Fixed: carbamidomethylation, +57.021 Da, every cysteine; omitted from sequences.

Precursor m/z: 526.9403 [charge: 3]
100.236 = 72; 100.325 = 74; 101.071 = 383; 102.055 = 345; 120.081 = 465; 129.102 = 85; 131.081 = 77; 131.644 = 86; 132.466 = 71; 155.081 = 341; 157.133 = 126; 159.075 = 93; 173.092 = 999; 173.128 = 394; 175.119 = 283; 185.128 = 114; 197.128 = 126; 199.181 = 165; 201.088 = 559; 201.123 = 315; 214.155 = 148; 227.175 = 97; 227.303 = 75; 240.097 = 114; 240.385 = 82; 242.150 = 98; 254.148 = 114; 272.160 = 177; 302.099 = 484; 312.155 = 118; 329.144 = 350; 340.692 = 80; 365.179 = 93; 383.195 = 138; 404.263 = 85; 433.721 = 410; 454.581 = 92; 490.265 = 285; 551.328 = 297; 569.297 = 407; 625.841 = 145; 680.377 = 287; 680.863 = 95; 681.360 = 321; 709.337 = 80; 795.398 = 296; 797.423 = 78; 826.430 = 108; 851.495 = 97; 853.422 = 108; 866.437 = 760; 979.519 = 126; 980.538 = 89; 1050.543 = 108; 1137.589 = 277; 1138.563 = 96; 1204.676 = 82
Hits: {"AEQLSALADEFTKR": "99%"}
PTMs: none | Chemical formula: C68H111N19O24 | Mass error: -3.7 ppm | Share of listed intensity explained: 75% | Cleavages seen: 11 of 13 | Protein: Succinate-semialdehyde dehydrogenase (BSQ49_09755, A0A3Q8CAE4) | Observed mass: 1577.799 Da
Annotation:
175.119	y1
404.263	y3
551.328	y4
680.377	y5
340.692	y5²⁺
795.398	y6
866.437	y7
433.721	y7²⁺
979.519	y8
490.265	y8²⁺
1050.543	y9
1137.589	y10
569.297	y10²⁺
625.841	y11²⁺
201.088	b2
329.144	b3
680.863	y12-H2O²⁺
681.360	y12-NH3²⁺
173.092	a2
131.081	int(SA-CO)
157.133	int(AL-CO)
159.075	int(SA)
173.128	int(LS-CO)
185.128	int(AL)
201.123	int(LS)
214.155	int(QL-CO)
242.150	int(QL)
254.148	int(LSA-H2O)
272.160	int(LSA)
101.071	imm(Q)
102.055	imm(E)
120.081	imm(F)

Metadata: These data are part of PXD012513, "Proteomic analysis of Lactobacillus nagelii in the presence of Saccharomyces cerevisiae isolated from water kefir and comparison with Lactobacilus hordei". The sample: organism: Liquorilactobacillus hordei; strain: TMW 1.1822; material: whole culture cells; treatment: none (single culture); time: 10 hour; medium: water kefir medium. Digestion of the proteins employed trypsin. Acquisition details: instrument Q Exactive HF, fragmentation HCD.